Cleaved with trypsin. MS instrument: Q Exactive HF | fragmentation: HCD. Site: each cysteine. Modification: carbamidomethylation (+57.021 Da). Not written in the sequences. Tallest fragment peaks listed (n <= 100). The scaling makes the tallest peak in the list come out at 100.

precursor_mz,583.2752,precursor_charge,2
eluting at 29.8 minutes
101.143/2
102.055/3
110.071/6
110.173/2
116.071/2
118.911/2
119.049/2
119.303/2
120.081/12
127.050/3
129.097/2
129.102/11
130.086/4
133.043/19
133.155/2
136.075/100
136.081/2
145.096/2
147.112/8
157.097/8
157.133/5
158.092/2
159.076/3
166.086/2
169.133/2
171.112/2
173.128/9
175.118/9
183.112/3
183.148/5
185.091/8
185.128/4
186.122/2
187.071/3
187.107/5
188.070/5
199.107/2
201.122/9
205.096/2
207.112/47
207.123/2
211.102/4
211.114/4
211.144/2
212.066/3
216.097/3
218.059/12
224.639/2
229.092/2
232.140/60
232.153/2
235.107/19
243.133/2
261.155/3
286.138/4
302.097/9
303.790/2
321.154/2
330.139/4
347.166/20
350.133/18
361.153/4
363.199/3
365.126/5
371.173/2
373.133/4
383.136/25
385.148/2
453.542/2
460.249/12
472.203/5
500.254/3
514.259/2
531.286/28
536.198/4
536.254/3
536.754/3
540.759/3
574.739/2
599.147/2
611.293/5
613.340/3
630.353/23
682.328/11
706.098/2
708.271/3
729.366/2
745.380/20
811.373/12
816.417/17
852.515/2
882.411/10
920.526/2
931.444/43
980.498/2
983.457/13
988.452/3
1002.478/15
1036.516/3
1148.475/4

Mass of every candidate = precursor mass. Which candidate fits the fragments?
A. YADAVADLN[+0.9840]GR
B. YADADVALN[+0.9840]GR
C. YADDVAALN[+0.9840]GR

Which one? B, YADADVALN[+0.9840]GR. Per candidate, the matched b and y ions number 10 for A, 13 for B and 10 for C.

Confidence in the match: 99%
Fragment assignments: 175.12 y1 | 232.14 y2 | 347.17 y3 | 460.25 y4 | 531.29 y5 | 630.35 y6 | 745.38 y7 | 816.42 y8 | 931.44 y9 | 1002.48 y10 | 235.11 b2 | 350.13 b3 | 536.20 b5 | 158.09 y1-17 | 330.14 y3-17 | 514.26 y5-17 | 207.11 a2 | 157.13 internal-AL-28 | 159.08 internal-AD-28 | 171.11 internal-VA | 185.13 internal-AL | 187.07 internal-AD | 286.14 internal-ADV | 302.10 internal-DAD | 373.13 internal-ADAD | 136.08 Imm-Y